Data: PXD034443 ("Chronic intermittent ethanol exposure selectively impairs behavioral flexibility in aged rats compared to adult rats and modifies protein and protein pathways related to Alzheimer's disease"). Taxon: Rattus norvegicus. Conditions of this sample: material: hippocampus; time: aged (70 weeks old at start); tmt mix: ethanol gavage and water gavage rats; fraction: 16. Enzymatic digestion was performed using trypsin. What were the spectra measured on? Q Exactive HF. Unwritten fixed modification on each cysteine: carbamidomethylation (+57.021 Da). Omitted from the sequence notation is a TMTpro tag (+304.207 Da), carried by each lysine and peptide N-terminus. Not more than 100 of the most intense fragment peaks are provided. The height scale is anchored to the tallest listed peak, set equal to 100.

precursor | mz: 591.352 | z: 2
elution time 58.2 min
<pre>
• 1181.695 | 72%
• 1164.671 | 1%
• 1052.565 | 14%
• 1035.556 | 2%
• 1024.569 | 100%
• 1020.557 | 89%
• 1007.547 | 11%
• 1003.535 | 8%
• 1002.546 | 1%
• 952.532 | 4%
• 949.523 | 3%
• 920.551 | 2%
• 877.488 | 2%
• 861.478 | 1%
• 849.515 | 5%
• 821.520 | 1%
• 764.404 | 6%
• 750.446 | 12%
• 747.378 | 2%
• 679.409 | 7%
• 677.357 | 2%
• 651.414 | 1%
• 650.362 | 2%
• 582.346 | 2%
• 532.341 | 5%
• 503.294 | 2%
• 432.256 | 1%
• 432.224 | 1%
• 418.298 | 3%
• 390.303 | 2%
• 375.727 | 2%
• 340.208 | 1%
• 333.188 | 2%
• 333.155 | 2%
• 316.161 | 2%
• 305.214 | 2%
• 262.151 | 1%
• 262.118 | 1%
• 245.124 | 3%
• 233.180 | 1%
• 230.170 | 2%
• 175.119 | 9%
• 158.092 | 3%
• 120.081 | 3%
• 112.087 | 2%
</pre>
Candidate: LNFAVASR 99%
Elemental formula: C47[13C]7H89N13[15N]2O14
Monoisotopic mass: 1180.6889 Da
Explained intensity: 38%
Bonds covered: 7 of 7
Protein: Protein disulfide-isomerase A3 (Pdia3, P11598)
Taxon: Rattus norvegicus
Peak identities: 112.087 is Imm-R-NH3 | 120.081 is Imm-F | 158.092 is y1-NH3 | 175.119 is y1 | 245.124 is y2-NH3 | 262.151 is y2 | 305.214 is whole tag | 316.161 is y3-NH3 | 333.188 is y3 | 390.303 is a1 | 418.298 is b1 | 432.256 is y4 | 503.294 is y5 | 532.341 is b2 | 582.346 is parent-H2O++ | 650.362 is y6 | 651.414 is a3 | 679.409 is b3 | 747.378 is y7-NH3 | 750.446 is b4 | 764.404 is y7 | 821.520 is a5 | 849.515 is b5 | 920.551 is b6 | 1181.695 is parent